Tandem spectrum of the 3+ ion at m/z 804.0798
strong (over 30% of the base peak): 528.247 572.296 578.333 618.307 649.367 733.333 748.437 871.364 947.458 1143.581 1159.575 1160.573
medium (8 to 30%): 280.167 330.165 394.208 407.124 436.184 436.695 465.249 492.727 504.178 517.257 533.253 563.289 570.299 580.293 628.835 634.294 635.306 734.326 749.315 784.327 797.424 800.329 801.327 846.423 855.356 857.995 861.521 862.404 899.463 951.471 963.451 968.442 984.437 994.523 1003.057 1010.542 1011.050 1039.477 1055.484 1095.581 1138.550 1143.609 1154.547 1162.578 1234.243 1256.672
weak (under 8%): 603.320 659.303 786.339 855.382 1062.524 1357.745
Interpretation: N(deam)SGM(ox)PPGAAAIAVLPVTLDTPMNR
How sure: fair
Also possible: N(deam)SGMPP(ox)GAAAIAVLPVTLDTPMNR - speculative
Protein: Dihydropteridine reductase (QDPR, P09417); Protein positions: 168-191; Neutral mass: 2409.218 Da
Marked peaks for the first candidate: 330.165 [internal TLD], 394.208 [internal PPGAA], 407.124 [b4], 465.249 [internal PPGAAA], 504.178 [b5], 517.257 [y4], 563.289 [y10-H2O^2], 572.296 [y10^2], 618.307 [y5], 628.835 [y11^2], 733.333 [y6], 800.329 [b9], 846.423 [y7], 871.364 [b10], 947.458 [y8], 984.437 [b11], 1055.484 [b12], 1095.581 [y22-H2O^2], 1143.581 [y10], 1154.547 [b13], 1256.672 [y11]

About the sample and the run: Sample: Homo sapiens. Peptides were generated by digestion with trypsin. Spectra from timsTOF Pro.